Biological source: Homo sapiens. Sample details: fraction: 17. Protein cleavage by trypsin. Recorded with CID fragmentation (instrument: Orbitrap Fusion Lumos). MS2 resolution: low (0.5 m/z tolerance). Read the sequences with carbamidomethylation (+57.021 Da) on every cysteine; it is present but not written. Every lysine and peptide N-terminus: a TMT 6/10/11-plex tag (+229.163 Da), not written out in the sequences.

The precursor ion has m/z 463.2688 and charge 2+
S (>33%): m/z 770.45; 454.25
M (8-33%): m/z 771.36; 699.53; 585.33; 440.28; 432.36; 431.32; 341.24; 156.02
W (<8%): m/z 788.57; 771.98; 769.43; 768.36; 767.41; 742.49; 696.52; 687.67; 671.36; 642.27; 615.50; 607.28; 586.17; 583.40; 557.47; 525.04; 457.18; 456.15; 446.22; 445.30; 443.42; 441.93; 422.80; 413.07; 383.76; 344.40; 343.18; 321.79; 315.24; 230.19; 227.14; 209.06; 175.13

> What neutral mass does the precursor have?
In daltons, 924.523, from (m/z − 1.00728) × 2.

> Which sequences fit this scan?
- LIEGGAH: 99%

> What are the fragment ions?
156.02 y1, 227.14 y2, 341.24 y4, 583.40 y6, 343.18 b1, 456.15 b2, 585.33 b3, 642.27 b4, 699.53 b5, 770.45 b6, 209.06 y2-H2O, 742.49 a6, 454.25 parent-H2O++, 457.18 b2 iso1, 586.17 b3 iso1, 771.36 b6 iso1

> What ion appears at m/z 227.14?
m/z 227.14 corresponds to y2, i.e. the last 2 residues (AH), charge 1+.

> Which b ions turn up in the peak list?
b1, b2, b3, b4, b5 and b6.